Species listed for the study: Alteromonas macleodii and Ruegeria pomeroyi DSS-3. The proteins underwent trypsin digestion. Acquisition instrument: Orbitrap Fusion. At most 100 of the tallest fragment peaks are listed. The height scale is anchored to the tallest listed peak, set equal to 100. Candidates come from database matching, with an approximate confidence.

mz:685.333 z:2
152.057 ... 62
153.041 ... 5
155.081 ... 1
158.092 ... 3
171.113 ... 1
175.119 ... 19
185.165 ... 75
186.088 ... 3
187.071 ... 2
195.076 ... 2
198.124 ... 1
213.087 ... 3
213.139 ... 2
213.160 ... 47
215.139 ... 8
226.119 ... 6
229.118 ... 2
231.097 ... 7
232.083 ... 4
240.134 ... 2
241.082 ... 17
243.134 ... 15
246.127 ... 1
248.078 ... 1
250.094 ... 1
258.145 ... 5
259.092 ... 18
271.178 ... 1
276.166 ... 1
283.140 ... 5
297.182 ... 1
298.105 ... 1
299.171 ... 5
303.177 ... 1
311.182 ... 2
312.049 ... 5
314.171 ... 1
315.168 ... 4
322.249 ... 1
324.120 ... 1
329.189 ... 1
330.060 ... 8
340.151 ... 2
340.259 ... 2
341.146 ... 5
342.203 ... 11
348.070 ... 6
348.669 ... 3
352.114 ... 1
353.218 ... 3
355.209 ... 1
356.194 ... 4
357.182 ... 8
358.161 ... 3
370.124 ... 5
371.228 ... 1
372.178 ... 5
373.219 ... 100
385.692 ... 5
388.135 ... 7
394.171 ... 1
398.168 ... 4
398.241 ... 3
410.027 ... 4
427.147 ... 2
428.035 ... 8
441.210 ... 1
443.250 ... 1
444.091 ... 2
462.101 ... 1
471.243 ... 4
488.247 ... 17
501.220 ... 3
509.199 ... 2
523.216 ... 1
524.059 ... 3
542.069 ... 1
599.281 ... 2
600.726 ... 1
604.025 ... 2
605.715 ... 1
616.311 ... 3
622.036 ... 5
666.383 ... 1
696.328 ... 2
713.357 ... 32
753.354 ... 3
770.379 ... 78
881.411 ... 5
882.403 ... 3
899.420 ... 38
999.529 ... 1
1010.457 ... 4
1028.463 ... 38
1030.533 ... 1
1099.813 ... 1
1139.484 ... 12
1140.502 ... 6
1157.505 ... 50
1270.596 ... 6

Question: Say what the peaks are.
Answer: 175.119 = y1 +R | 276.166 = y2 +T | 373.219 = y3 +P | 488.247 = y4 +D | 713.357 = y6 +PQ | 357.182 = y6++ | 770.379 = y7 +G | 385.692 = y7++ | 899.420 = y8 +E | 1028.463 = y9 +E | 1157.505 = y10 +E | 1270.596 = y11 +L | 213.160 = b2 +VL | 342.203 = b3 +E | 471.243 = b4 +E | 158.092 = y1-NH3 | 355.209 = y3-H2O | 356.194 = y3-NH3 | 599.281 = y5-NH3 | 696.328 = y6-NH3 | 348.669 = y6-NH3++ | 753.354 = y7-NH3 | 881.411 = y8-H2O | 441.210 = y8-H2O++ | 1010.457 = y9-H2O | 1139.484 = y10-H2O | 185.165 = a2 | 443.250 = a4 | 155.081 = internal-GP | 187.071 = internal-EG | 198.124 = internal-PQ-CO | 213.087 = internal-DP | 215.139 = internal-LE-CO | 226.119 = internal-PQ | 231.097 = internal-EE-CO | 241.082 = internal-EE-H2O | 243.134 = internal-LE | 259.092 = internal-EE | 283.140 = internal-GPQ | 341.146 = internal-PQD | 370.124 = internal-EEE-H2O | 372.178 = internal-LEE | 388.135 = internal-EEE | 398.168 = internal-GPQD | 501.220 = internal-LEEE

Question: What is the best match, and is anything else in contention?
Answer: VLEEEGPQDPTR
Estimated probability: 99%

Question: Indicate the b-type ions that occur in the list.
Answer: b2, b3 and b4.